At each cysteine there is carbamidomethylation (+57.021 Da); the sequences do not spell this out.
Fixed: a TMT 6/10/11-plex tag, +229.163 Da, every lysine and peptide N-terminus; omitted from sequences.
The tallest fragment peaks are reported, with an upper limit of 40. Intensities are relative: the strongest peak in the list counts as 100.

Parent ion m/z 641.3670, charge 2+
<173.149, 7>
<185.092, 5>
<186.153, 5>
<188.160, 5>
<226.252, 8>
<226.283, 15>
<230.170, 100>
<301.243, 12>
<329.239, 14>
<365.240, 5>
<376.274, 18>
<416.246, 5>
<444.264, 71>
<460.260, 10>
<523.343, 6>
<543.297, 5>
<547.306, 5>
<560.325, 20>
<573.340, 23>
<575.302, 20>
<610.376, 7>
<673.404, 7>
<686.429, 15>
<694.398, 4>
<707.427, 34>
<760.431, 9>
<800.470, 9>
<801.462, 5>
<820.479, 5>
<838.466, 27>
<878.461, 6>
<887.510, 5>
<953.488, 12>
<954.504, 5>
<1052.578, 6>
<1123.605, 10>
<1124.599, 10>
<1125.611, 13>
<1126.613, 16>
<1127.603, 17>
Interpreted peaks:
230.170,tag ion
444.264,b2
707.427,y4
838.466,y5
575.302,b3
376.274,y1
329.239,b1
953.488,y6
301.243,a1
610.376,y3
523.343,y2
547.306,a3
Interpretation: VDMPSFK [almost certain]
PTMs: only the fixed ones; Chemical formula: C53[13C]8H98N10[15N]2O15S; Precursor error: -0.8 ppm; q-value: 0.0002; Measured neutral mass: 1280.719 Da

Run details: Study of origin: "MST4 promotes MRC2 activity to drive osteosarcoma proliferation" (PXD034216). The sample analysed here came from Homo sapiens. Conditions of this sample: strain: SaOS-2; material: osteosarcoma cells; tmt mix: MST4 overexpression and empty vector control, three replicates each. Digest: trypsin. Fragmentation: HCD; instrument: Orbitrap Fusion.